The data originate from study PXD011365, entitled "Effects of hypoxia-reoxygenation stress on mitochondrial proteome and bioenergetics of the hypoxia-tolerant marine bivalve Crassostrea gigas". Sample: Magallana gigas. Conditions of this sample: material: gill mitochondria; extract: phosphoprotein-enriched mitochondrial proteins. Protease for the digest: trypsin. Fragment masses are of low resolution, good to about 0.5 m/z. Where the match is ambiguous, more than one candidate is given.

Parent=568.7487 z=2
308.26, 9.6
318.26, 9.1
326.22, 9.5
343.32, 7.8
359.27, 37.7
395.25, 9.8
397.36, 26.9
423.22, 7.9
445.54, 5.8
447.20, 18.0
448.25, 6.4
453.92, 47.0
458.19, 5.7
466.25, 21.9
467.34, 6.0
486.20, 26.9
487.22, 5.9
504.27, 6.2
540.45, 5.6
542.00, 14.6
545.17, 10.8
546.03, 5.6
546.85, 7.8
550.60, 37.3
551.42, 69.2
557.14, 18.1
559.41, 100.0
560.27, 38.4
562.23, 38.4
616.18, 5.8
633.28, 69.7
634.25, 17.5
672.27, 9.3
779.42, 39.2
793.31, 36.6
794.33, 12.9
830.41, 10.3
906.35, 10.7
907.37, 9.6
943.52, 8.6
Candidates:
#1 ETLC[Carbamidomethyl]ADENGK, probability 0.99
Modified residues: carbamidomethylation on C4 | Chemical formula: C44H73N13O20S | Matched intensity: 57% | Bond coverage: 6 of 9 | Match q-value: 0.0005 | Protein: Heat shock 70 kDa protein 12B (CGI_10005614, K1PZL9) | Stretches of unproven order: E1-T2, N8-K10
Labelled peaks: 318.26 = y_3, 447.20 = y_4, 562.23 = y_5, 633.28 = y_6, 793.31 = y_7, 397.36 = y_7^2, 906.35 = y_8, 453.92 = y_8^2, 545.17 = y_5-17, 616.18 = y_6-17, 308.26 = y_6-18^2, 326.22 = b_3-18, 486.20 = b_4-18, 557.14 = b_5-18, 672.27 = b_6-18, 559.41 = prec-18^2, 448.25 = y_4 isotope, 634.25 = y_6 isotope, 794.33 = y_7 isotope